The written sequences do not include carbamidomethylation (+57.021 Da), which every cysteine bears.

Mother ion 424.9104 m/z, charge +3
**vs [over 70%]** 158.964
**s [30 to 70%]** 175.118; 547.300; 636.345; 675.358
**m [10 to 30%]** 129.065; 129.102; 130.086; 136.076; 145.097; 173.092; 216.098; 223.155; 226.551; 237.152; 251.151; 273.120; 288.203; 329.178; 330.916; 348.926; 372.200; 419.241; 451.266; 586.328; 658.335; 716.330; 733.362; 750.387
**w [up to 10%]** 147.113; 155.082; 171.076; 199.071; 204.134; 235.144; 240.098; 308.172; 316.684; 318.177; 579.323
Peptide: HILHNQVLNGK - 90%
Modifications: none; Elemental formula: C56H93N19O15; Intensity explained: 14%; Backbone bonds with an ion: 6 of 10; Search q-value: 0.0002; From protein: Acetohydroxy-acid reductoisomerase (FOMPIDRAFT_1028183, S8G0C6); Protein positions: 283-293; Measured neutral mass: 1271.709 Da
Ions assigned:
mz,ion
147.113,y1
204.134,y2
318.177,y3
251.151,b2
308.172,b5^2
372.200,b6^2
129.102,y1-18
130.086,y1-17
223.155,a2

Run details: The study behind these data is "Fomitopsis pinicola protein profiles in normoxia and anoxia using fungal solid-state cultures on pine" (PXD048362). Sample species: Fomitopsis pinicola. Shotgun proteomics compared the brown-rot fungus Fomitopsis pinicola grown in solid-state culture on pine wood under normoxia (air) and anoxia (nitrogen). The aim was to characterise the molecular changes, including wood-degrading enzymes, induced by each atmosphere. Proteolysis was carried out with trypsin. The measurements were made on Orbitrap Exploris 480.